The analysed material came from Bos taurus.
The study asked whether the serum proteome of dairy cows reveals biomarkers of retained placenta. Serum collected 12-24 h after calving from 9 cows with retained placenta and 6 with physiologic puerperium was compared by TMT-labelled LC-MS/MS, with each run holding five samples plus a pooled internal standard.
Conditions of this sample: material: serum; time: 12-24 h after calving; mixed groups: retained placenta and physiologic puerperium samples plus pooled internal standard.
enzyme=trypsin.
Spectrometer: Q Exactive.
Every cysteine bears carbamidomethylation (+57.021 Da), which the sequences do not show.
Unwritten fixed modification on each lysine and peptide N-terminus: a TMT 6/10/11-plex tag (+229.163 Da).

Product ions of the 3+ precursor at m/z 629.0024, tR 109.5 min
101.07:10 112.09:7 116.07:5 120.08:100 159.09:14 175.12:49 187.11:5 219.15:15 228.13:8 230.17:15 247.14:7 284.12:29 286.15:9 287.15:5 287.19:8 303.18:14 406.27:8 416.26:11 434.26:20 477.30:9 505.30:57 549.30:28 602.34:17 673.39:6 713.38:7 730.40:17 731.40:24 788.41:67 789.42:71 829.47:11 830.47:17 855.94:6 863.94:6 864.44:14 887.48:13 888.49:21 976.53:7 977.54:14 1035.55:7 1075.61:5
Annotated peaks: Q immonium at 101.07, R-NH3 immonium at 112.09, F immonium at 120.08, W immonium at 159.09, y1+ at 175.12, int. VF-CO at 219.15, int. VQ at 228.13, cleaved tag at 230.17, int. VF at 247.14, y2-NH3+ at 286.15, b1+ at 287.19, y2+ at 303.18, a2+ at 406.27, y3+ at 416.26, b2+ at 434.26, a3+ at 477.30, b3+ at 505.30, b5+ at 673.39, y5-NH3+ at 713.38, y5+ at 730.40, y6+ at 829.47, y7+ at 976.53, y8+ at 1075.61
First choice: GFAPADVFVQWLQR + a sodium ion in place of a proton (+21.982 Da) (site open) (prob. 0.90)
Precursor neutral mass: 1883.985 Da